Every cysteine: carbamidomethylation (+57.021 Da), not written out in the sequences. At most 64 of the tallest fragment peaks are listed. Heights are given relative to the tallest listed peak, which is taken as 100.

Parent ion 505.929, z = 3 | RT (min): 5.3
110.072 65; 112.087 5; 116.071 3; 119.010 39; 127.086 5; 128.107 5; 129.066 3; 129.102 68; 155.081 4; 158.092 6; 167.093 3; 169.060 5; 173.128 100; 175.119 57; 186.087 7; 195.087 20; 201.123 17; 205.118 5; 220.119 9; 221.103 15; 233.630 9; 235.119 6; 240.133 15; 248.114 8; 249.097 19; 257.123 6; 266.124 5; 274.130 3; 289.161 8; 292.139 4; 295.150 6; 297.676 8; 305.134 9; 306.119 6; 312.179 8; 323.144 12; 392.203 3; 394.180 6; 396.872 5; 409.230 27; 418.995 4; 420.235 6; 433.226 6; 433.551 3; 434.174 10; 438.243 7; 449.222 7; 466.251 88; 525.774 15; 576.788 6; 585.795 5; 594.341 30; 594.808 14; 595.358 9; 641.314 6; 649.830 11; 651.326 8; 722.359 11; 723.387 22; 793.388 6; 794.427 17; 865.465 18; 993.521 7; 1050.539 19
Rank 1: SLQHGQAAEKGPHR (confidence 99%)
Mods: none
Formula: C63H102N24O20
Theoretical neutral mass: 1514.7702 Da
Matched intensity: 69%
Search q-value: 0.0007
From protein: Golgi-associated kinase 1B (GASK1B, Q6UWH4)
Position in protein: 59-72
Observed mass: 1514.765 Da
Cleavage: one end was not made by the enzyme
Matched peaks:
mz,ion
175.119,y1+
312.179,y2+
409.230,y3+
205.118,y3++
466.251,y4+
233.630,y4++
594.341,y5+
297.676,y5++
723.387,y6+
794.427,y7+
865.465,y8+
993.521,y9+
201.123,b2+
651.326,b6+
722.359,b7+
793.388,b8+
1050.539,b10+
525.774,b10++
158.092,y1-NH3+
295.150,y2-NH3+
392.203,y3-NH3+
289.161,y5-NH3++
585.795,y11-NH3++
173.128,a2+
127.086,int. GP-CO
155.081,int. GP
167.093,int. HG-CO
186.087,int. GQ
195.087,int. HG
235.119,int. PH
257.123,int. GQA
266.124,int. QH
292.139,int. GPH
323.144,int. QHG
394.180,int. HGQA
420.235,int. KGPH
110.072,imm H
112.087,imm R-NH3

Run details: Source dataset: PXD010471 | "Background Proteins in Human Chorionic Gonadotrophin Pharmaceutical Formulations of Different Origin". Biological source: Homo sapiens. The digestion used trypsin. Instrument used: Q Exactive. Fragmentation used: HCD.